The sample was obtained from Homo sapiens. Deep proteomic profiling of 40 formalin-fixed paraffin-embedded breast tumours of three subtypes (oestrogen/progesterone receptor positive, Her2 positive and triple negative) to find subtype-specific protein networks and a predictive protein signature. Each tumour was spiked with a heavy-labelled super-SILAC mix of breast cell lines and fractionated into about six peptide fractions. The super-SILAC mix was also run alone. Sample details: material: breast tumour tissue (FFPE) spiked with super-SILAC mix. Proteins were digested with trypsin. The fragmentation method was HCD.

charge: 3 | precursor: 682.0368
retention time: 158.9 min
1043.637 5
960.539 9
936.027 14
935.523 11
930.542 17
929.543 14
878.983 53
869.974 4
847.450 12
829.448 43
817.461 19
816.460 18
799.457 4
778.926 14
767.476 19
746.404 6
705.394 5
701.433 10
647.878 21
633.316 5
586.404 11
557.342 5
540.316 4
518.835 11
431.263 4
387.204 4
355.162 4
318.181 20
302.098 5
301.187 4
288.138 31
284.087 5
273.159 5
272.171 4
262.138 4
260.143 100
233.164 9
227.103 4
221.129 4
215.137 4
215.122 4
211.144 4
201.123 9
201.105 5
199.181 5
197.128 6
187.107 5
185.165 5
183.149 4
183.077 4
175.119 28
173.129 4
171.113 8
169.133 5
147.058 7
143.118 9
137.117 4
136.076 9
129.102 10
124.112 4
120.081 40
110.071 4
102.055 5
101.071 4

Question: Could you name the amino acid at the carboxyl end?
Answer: R (arginine).

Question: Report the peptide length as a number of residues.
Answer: The peptide has 17 residues.

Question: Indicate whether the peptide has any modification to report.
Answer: Yes. On the peptide: carbamylation on the N-terminus.

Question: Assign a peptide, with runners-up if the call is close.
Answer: [Carbamyl]-MLVTFDEELRPLPVSVR
Estimated probability: 99%

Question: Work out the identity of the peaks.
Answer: 260.143 is a2; 878.983 is y15²⁺; 829.448 is y14²⁺; 120.081 is immonium F; 288.138 is b2; 175.119 is y1; 647.878 is y11²⁺; 767.476 is y7; 778.926 is y13²⁺; 936.027 is y16²⁺+i; 518.835 is y9²⁺; 935.523 is y16²⁺; 201.123 is int(VT); 147.058 is a1; 197.128 is int(PV); 187.107 is int(VS); 557.342 is y5; 169.133 is int(PV-CO); 705.394 is y12²⁺; 102.055 is immonium E; 211.144 is int(PL); 183.149 is int(PL-CO); 869.974 is y15-H2O²⁺; 173.129 is int(VT-CO); 387.204 is b3; 540.316 is y5-NH3